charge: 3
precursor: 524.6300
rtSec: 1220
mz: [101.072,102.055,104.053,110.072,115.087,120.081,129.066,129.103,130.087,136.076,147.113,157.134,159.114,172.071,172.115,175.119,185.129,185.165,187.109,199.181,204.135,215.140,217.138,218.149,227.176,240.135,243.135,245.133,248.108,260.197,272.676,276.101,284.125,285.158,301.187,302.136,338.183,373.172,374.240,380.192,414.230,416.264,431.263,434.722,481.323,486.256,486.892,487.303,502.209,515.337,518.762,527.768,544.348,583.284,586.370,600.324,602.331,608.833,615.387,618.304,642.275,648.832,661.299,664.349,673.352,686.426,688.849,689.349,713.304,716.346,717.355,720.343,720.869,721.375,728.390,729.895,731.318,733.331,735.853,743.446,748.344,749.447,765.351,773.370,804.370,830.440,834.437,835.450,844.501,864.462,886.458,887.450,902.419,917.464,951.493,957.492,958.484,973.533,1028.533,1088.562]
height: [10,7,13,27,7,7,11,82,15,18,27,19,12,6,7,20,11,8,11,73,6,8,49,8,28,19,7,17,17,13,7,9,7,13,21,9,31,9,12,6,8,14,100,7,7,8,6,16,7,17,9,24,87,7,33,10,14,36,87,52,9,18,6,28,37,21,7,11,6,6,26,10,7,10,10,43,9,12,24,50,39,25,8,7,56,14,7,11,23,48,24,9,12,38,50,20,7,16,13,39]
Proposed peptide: ILEKDETGAALGNLK 99%
Mods: none
Chemical formula: C68H118N18O24
Theoretical neutral mass: 1570.8566 Da
Cleavages seen: 14 of 14
Order not fixed by the main ion series: none
Explained peaks: internal-GA-CO = 101.072 | imm E = 102.055 | internal-GA = 129.066 | y1-H2O = 129.103 | y1-NH3 = 130.087 | y1 = 147.113 | internal-AL-CO = 157.134 | internal-GN = 172.071 | internal-AL = 185.129 | a2 = 199.181 | internal-LE-CO = 215.140 | b2 = 227.176 | internal-LE = 243.135 | y2 = 260.197 | y5++ = 272.676 | internal-LGN = 285.158 | internal-EKD = 373.172 | y3 = 374.240 | y4-NH3 = 414.230 | y4 = 431.263 | b8-H2O++ = 434.722 | internal-LEKD = 486.256 | y5 = 544.348 | y12-NH3++ = 600.324 | y12++ = 608.833 | y6 = 615.387 | y13-H2O++ = 664.349 | y13++ = 673.352 | y7 = 686.426 | y14-NH3++ = 721.375 | b6 = 728.390 | y14++ = 729.895 | y8 = 743.446 | y9 = 844.501 | b8 = 886.458 | b9 = 957.492 | y10 = 973.533 | b10 = 1028.533 | y11 = 1088.562

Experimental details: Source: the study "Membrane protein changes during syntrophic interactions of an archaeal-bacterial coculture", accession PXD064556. Species listed for the study: Nitratidesulfovibrio vulgaris str. Hildenborough and Methanococcus maripaludis S2. The sample: material: whole cells; medium: CCMA medium, anaerobic, 37 °C; time: stationary phase. Proteins were subjected to digestion with trypsin. The spectra come from Orbitrap Exploris 480, and fragmentation was by HCD.